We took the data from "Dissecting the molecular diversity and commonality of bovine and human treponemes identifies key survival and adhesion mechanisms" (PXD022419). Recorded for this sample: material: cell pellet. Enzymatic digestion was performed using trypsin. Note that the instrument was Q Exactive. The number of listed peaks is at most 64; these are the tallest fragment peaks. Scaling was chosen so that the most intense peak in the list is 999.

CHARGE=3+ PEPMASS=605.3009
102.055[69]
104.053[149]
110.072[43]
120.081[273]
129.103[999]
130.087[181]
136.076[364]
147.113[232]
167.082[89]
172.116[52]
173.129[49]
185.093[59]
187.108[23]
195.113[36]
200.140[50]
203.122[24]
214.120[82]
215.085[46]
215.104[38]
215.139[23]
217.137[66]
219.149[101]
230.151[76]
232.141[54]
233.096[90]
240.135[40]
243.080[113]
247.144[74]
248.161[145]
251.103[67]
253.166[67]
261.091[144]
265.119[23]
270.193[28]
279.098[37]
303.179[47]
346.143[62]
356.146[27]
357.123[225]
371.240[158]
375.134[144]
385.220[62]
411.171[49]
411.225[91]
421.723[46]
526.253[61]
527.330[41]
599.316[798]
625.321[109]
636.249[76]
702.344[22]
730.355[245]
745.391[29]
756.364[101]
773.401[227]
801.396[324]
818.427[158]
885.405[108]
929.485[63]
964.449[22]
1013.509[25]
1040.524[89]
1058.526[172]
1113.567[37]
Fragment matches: 147.113 y1, 248.161 y2, 411.225 y3, 526.253 y4, 625.321 y5, 756.364 y6, 885.405 y7, 1013.509 y8, 270.193 b2, 385.220 b3, 599.316 b5, 730.355 b6, 801.396 b7, 929.485 b8, 1058.526 b9, 702.344 b12 2+, 129.103 y1-H2O, 130.087 y1-NH3, 230.151 y2-H2O, 253.166 b2-NH3, 1040.524 b9-H2O, 773.401 a7, 187.108 int(DV-CO), 200.140 int(AK), 215.104 int(DV), 233.096 int(EM-CO), 243.080 int(EM-H2O), 251.103 int(DY-CO), 261.091 int(EM), 265.119 int(YT), 279.098 int(DY), 346.143 int(VDM), 102.055 E immonium, 104.053 M immonium, 136.076 Y immonium
Top hit: IRDVDMAKEMVDYTK
Estimated probability: 0.99
Molecular formula: C77H128N20O26S2; Calculated monoisotopic mass: 1812.8750 Da; Error: +3.2 ppm; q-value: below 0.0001; Neutral mass: 1812.881 Da; Order not fixed by the main ion series: I1-R2, V4-D5